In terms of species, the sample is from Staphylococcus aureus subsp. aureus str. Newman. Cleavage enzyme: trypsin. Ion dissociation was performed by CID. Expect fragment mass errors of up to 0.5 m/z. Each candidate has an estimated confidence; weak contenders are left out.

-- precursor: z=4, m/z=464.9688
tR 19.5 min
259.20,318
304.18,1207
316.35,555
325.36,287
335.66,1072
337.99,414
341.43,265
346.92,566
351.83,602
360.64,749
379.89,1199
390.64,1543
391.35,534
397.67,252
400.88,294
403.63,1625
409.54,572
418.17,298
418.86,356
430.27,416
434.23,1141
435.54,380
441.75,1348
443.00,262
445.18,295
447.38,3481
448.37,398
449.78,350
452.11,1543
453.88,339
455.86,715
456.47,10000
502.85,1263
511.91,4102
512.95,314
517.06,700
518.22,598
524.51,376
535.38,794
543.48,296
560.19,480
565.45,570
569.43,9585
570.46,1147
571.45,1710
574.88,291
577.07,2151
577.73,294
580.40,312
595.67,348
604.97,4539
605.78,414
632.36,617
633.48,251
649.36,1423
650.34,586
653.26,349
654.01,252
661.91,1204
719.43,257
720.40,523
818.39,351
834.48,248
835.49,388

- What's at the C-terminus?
  R, arginine.

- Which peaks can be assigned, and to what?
  304.18 is y2 +ER; 390.64 is y6++; 447.38 is y7++ +L; 511.91 is y8++ +E; 569.43 is y9++ +D; 379.89 is y9+++; 604.97 is y10++ +A; 403.63 is y10+++; 661.91 is y11++ +N; 441.75 is y11+++; 577.07 is y15+++; 434.23 is b4; 535.38 is b5 +T; 649.36 is b6 +N; 720.40 is b7 +A; 835.49 is b8 +D; 502.85 is y8-H2O++; 650.34 is b6 isotope

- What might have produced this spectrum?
  KTGFTNADELSHHDER (0.99)

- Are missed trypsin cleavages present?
  Yes; the enzyme missed 1, after K1.

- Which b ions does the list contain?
  b4, b5, b6, b7 and b8.

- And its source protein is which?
  Amidohydrolase family protein (NWMN_2479, A0A0H3KJ04), residues 42 to 57.